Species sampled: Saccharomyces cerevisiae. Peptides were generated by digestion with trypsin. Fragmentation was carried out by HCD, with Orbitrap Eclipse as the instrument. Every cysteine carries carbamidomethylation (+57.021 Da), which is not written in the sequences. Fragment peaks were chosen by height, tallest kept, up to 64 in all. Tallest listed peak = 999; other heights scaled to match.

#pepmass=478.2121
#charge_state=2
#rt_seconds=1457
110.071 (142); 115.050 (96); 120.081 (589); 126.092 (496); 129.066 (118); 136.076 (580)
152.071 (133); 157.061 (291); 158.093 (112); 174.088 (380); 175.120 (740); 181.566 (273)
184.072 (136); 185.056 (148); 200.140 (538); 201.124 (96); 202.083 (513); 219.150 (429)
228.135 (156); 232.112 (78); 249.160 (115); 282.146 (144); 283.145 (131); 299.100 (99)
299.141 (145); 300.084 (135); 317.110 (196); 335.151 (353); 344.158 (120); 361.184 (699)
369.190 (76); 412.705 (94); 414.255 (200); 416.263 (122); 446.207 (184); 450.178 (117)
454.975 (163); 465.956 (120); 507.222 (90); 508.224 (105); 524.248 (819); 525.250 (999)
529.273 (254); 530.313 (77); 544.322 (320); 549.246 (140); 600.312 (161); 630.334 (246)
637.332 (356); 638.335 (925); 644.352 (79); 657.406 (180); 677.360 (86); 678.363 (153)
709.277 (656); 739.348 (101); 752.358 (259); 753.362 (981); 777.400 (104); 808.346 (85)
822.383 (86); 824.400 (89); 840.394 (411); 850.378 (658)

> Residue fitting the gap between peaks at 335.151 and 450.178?
The residue mass of aspartate (D) is 115.027, which matches the gap of 115.027.

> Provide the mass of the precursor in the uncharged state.
The value is 954.410 Da, the product of (m/z − 1.00728) and 2.

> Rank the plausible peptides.
FVCVDCR
Posterior probability: 99%

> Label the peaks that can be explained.
175.120 = y1; 335.151 = y2; 450.178 = y3; 549.246 = y4; 709.277 = y5; 808.346 = y6; 158.093 = y1-NH3; 219.150 = a2; 120.081 = immonium F

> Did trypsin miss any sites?
No missed cleavages.